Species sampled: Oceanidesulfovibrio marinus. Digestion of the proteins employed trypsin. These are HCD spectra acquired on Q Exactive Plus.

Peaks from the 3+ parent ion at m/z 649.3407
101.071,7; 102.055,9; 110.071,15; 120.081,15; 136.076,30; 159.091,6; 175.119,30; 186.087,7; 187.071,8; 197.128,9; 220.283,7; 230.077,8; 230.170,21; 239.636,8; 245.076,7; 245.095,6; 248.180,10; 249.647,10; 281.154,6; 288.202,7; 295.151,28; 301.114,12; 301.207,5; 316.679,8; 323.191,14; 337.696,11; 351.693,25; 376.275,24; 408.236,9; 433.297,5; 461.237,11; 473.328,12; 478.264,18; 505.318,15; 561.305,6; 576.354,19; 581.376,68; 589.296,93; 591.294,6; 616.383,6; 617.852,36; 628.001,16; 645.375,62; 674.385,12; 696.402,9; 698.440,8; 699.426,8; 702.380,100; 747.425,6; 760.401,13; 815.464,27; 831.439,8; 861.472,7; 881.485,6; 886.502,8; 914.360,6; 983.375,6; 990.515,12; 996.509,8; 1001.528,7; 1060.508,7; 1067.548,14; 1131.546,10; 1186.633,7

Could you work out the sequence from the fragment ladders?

Neutral mass 1945.000 Da (precursor m/z 649.3407, 3+).

y series, read from the C-terminus, beginning at water plus a proton (19.018):
y1 175.119: +156.101 = R
y2 288.202: +113.083 = L/I
y? 645.375: +357.173 = a gap of unknown composition
y? 760.401: +115.026 = D
y? 831.439: +71.038 = A
y? 1060.508: +229.069 = a gap (could be D + N, in either order)
y? 1131.546: +71.038 = A
Whole peptide (MH+) minus the last y ion: 814.46 = a gap of unknown composition

In the b series, reading runs from the N-terminus and begins at a proton (1.007):
b1 301.207: +300.200 = A with the terminal +229.16
b2 461.237: +160.030 = C(+57.02)
b3 589.296: +128.059 = Q
b4 702.380: +113.084 = L/I
b5 815.464: +113.084 = L/I
b6 886.502: +71.038 = A
b7 1001.528: +115.026 = D

Across the two ladders, b 1001.528 to the complement of y 831.439: 114.05 = N

What the steps support is [+229.1629]-AC[+57.0215]QLLADNAD{357.173}LR; they leave the rest open. Each L may be isoleucine.

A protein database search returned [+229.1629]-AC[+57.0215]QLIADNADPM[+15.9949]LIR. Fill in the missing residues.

PM[+15.9949]L weighs 357.172, for the gap of 357.173.
The whole peptide comes to 1944.996 Da, against 1945.000 measured.

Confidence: 99%
Fragment annotation:
101.071 → Imm-Q
175.119 → y1
230.170 → intact tag
288.202 → y2
301.114 → int ADN
301.207 → b1
323.191 → y5++
461.237 → b2
561.305 → a3
581.376 → y5-CH4SO
589.296 → b3
645.375 → y5
674.385 → a4
696.402 → y6-CH4SO
702.380 → b4
760.401 → y6
815.464 → b5
831.439 → y7
881.485 → y8-CH4SO
886.502 → b6
996.509 → y9-CH4SO
1001.528 → b7
1060.508 → y9
1067.548 → y10-CH4SO
1131.546 → y10